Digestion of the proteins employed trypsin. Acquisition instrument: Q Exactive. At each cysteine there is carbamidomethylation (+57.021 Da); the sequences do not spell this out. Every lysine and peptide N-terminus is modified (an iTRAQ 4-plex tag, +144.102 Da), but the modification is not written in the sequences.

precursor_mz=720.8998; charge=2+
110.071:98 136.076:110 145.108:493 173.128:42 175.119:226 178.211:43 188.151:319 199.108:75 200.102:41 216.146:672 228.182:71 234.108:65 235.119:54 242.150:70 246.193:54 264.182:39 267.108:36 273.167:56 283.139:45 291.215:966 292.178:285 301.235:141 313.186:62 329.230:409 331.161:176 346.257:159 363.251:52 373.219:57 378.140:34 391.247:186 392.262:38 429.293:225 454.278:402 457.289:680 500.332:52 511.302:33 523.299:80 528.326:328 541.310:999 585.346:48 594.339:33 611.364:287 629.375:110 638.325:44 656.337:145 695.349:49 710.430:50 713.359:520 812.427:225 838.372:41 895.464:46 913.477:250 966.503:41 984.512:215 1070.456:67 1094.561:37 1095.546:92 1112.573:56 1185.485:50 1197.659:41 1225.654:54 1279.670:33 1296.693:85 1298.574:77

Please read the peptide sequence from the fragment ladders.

Precursor m/z = 720.8998, charge = 2+, neutral mass = 1439.785 Da.

y series, reading in from the C-terminus, initial value water plus a proton (19.018):
y1 291.215: +272.197 = K(+144.10)
y2 454.278: +163.063 = Y
y3 541.310: +87.032 = S
y4 656.337: +115.027 = maybe D
y5 713.359: +57.022 = G
y6 812.427: +99.068 = V
y7 913.477: +101.050 = T
y8 984.512: +71.035 = A
y9 1112.573: +128.061 = Q
y10 1225.654: +113.081 = L/I
The gap from the last y ion to the whole peptide (MH+) is 215.14, which corresponds to A with the terminal +144.10

From a start of one proton (1.007), the b ions read from the N-terminal end:
b1 216.146: +215.139 = A with the terminal +144.10
b2 329.230: +113.084 = L/I
b3 457.289: +128.059 = Q
b4 528.326: +71.037 = A
b5 629.375: +101.049 = T

From these steps alone: ALQATVG[gap 115.027]SYK. L = Leu or Ile.

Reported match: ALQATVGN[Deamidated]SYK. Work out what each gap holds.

- N[Deamidated]: calculated 115.027, observed 115.027
The whole peptide comes to 1439.786 Da, against 1439.785 measured.

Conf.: 0.99
Fragment assignments: [(291.215, "y_1"), (454.278, "y_2"), (541.310, "y_3"), (656.337, "y_4"), (713.359, "y_5"), (812.427, "y_6"), (913.477, "y_7"), (984.512, "y_8"), (1112.573, "y_9"), (1225.654, "y_10"), (216.146, "b_1"), (329.230, "b_2"), (457.289, "b_3"), (528.326, "b_4"), (629.375, "b_5"), (523.299, "y_3-H2O"), (638.325, "y_4-H2O"), (695.349, "y_5-H2O"), (895.464, "y_7-H2O"), (966.503, "y_8-H2O"), (1094.561, "y_9-H2O"), (1095.546, "y_9-NH3"), (511.302, "b_4-NH3"), (611.364, "b_5-H2O"), (710.430, "b_6-H2O"), (188.151, "a_1"), (301.235, "a_2"), (429.293, "a_3"), (500.332, "a_4"), (200.102, "internal-QA"), (242.150, "internal-LQ"), (313.186, "internal-LQA"), (136.076, "imm Y"), (145.108, "whole tag")]